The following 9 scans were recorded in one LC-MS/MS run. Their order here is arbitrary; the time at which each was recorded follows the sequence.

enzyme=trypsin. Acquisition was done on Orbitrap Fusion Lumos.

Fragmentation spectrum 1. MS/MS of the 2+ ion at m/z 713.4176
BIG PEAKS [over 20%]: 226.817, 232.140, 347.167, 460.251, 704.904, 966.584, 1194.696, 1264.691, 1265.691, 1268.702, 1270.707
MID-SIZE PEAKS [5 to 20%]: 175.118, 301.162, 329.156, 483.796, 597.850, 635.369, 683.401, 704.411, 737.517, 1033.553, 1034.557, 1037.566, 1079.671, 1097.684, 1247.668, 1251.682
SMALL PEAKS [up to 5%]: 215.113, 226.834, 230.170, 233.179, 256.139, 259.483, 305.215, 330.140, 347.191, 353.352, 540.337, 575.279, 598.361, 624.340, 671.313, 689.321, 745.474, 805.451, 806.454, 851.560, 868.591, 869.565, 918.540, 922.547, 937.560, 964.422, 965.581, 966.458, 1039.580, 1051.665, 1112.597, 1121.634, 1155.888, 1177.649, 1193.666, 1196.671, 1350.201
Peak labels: 175.118 = y1+, 215.113 = y2-NH3+, 232.140 = y2+, 305.215 = tag ion, 329.156 = y3-H2O+, 330.140 = y3-NH3+, 347.167 = y3+, 460.251 = y4+, 540.337 = b4++, 575.279 = y5+, 597.850 = b5++, 671.313 = y6-H2O+, 689.321 = y6+, 704.411 = precursor-H2O++, 704.904 = precursor-NH3++, 737.517 = b1+, 851.560 = b2+, 966.584 = b3+, 1079.671 = b4+, 1194.696 = b5+
ID: [+304.2071]-K[+304.2071]NDIN[+0.9840]GR 99%
Recorded at 33.4 min

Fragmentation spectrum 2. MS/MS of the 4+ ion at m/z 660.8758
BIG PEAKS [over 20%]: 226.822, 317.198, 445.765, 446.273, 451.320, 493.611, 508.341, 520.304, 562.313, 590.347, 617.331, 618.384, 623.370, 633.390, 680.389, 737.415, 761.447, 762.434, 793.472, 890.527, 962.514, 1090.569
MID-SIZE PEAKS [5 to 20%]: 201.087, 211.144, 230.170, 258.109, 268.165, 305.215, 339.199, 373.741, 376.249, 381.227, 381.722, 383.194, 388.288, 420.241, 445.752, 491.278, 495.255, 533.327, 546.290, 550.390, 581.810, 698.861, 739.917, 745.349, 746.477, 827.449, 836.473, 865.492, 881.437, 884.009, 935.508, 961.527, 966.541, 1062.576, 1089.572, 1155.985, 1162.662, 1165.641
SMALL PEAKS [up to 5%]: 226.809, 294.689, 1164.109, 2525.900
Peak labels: 305.215 = tag ion, 420.241 = b1+, 451.320 = y1+, 491.278 = b2+, 493.611 = b8+++, 495.255 = b6++, 550.390 = y2+, 590.347 = b3+, 737.415 = b4+, 739.917 = b8++, 865.492 = y5+, 884.009 = y11++, 966.541 = y6+, 1162.662 = y8+
ID: [+304.2071]-N[+0.9840]AVFHDGK[+304.2071]PVTAEDVK[+304.2071] 99%
Recorded at 57.2 min

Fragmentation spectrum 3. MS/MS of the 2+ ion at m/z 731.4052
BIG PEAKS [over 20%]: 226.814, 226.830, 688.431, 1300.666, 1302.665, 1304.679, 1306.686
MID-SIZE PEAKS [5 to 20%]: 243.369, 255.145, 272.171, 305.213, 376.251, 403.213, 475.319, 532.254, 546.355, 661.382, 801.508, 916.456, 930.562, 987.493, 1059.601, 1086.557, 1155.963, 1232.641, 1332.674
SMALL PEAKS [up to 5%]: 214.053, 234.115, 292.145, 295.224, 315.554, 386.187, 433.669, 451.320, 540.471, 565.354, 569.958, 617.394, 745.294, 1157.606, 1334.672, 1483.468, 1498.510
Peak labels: 255.145 = y2-NH3+, 272.171 = y2+, 305.213 = tag ion, 376.251 = b1+, 386.187 = y3-NH3+, 403.213 = y3+, 475.319 = b2+, 532.254 = y4+, 546.355 = b3+, 617.394 = b4+, 688.431 = b5+, 801.508 = b6+, 916.456 = y8+, 930.562 = b7+, 987.493 = y9+, 1059.601 = b8+, 1086.557 = y10+
ID: [+304.2071]-AVAAALEQ[+0.9840]MPR 99%
Recorded at 74.3 min

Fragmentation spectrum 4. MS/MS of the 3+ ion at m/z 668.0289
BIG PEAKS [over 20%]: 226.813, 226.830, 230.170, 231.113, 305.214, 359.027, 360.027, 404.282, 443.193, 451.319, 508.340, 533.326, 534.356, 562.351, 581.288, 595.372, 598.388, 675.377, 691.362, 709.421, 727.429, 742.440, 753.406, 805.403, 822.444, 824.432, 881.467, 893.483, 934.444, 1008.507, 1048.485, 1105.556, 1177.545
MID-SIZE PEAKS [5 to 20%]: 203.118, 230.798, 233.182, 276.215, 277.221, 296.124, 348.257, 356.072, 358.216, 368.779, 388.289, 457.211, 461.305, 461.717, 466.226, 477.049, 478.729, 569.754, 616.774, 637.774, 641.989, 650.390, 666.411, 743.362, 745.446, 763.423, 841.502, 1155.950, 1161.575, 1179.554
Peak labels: 305.214 = tag ion, 404.282 = b1+, 451.319 = y1+, 461.305 = b2+, 508.340 = y2+, 595.372 = y3+, 691.362 = b4+, 742.440 = y4+, 805.403 = b5+, 841.502 = y5+, 934.444 = b6+, 1048.485 = b7+, 1161.575 = b8+
ID: [+304.2071]-VGN[+0.9840]DNENLVFSGK[+304.2071] 85%; [+304.2071]-VGNDN[+0.9840]ENLVFSGK[+304.2071] 10%
The site of the modification is ambiguous.
Recorded at 67.4 min

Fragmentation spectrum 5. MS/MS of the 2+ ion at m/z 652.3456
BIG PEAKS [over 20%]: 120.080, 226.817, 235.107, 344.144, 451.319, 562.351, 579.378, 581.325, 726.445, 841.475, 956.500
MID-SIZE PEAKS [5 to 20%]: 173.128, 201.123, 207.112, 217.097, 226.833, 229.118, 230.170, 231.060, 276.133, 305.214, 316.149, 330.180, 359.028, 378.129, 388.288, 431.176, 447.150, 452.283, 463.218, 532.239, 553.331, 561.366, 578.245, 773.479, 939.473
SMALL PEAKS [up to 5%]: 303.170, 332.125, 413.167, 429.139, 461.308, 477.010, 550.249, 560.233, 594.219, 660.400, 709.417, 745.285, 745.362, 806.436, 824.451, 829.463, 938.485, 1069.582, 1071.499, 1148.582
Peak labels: 120.080 = imm. F, 173.128 = SI-CO internal, 201.123 = SI internal, 207.112 = a2+, 217.097 = b2-H2O+, 229.118 = ID internal, 231.060 = DD internal, 235.107 = b2+, 276.133 = FQ internal, 305.214 = tag ion, 316.149 = SID internal, 330.180 = b3-H2O+, 344.144 = IDD internal, 378.129 = DDF internal, 431.176 = SIDD internal, 451.319 = y1+, 463.218 = b4+, 550.249 = a5+, 560.233 = b5-H2O+, 561.366 = y2-H2O+, 562.351 = y2-NH3+, 578.245 = b5+, 579.378 = y2+, 709.417 = y3-NH3+, 726.445 = y3+, 824.451 = y4-NH3+, 841.475 = y4+, 938.485 = y5-H2O+, 939.473 = y5-NH3+, 956.500 = y5+, 1069.582 = y6+
ID: FSIDDFQK[+304.2071] 99%
Recorded at 67.4 min

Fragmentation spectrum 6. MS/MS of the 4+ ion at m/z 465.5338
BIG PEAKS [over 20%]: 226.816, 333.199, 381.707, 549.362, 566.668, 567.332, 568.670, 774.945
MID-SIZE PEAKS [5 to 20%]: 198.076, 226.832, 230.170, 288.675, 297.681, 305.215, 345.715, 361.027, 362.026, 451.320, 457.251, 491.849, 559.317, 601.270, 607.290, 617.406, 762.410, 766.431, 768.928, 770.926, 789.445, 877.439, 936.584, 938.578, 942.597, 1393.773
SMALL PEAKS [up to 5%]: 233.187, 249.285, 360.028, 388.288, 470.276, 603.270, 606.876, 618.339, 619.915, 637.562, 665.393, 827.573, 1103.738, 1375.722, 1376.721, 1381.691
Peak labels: 288.675 = b2++, 305.215 = tag ion, 381.707 = b4++, 451.320 = y1+, 470.276 = b7+++, 491.849 = y3++, 549.362 = y4++, 559.317 = b2-NH3+, 606.876 = y5++, 762.410 = b4+, 877.439 = b5+
ID: [+304.2071]-RDAN[+0.9840]DK[+304.2071]VK[+304.2071] 98%
Recorded at 35.8 min

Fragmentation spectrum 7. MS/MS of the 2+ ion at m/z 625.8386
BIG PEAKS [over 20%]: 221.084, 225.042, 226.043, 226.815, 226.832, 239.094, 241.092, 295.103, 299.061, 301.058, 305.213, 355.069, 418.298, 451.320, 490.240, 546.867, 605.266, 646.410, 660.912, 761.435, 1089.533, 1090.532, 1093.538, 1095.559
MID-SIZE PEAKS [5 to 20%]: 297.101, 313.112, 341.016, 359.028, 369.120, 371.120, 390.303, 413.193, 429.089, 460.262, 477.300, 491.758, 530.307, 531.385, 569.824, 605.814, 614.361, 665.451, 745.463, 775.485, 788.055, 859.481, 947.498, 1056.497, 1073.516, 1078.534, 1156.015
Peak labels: 305.213 = tag ion, 390.303 = a1+, 418.298 = b1+, 490.240 = y3+, 531.385 = b2+, 605.266 = y4+, 646.410 = b3+, 761.435 = b4+
ID: [+304.2071]-ILN[+0.9840]DWER 99%
Recorded at 72.1 min

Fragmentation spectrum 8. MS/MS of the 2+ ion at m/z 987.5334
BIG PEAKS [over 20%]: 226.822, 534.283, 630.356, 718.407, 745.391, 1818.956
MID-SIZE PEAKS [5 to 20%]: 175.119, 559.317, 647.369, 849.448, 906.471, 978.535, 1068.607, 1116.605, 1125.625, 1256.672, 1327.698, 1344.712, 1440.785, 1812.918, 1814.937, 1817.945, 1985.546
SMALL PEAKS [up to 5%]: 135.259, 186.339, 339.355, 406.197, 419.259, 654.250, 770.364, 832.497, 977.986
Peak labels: 175.119 = y1+, 419.259 = b1+, 534.283 = b2+, 559.317 = y5+, 630.356 = y6+, 647.369 = b3+, 718.407 = b4+, 745.391 = y7+, 849.448 = b5+, 906.471 = b6+, 978.535 = precursor-H2O++, 1068.607 = y10+, 1116.605 = b8+, 1125.625 = y11+, 1256.672 = y12+, 1327.698 = y13+, 1344.712 = b10+, 1440.785 = y14+
ID: [+304.2071]-NDIAMGPLIN[+0.9840]AAALER 99%
Recorded at 80.7 min

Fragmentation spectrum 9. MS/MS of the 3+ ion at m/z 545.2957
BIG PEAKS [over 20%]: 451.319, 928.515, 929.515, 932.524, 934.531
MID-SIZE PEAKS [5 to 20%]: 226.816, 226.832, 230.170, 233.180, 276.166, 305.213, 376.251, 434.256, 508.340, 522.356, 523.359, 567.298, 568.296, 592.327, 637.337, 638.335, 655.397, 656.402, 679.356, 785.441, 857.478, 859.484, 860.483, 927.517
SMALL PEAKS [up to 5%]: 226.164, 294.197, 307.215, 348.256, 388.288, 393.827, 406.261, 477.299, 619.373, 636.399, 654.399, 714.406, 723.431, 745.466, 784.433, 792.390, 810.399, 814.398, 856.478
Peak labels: 226.164 = y1++, 305.213 = tag ion, 348.256 = a1+, 376.251 = b1+, 451.319 = y1+, 477.299 = b2+, 508.340 = y2+, 592.327 = b3+, 619.373 = y3-NH3+, 636.399 = y3+, 679.356 = b4+, 723.431 = y4+, 792.390 = b5-H2O+, 810.399 = b5+
ID: [+304.2071]-ATDSMTSQGK[+304.2071] 99%
Recorded at 40.5 min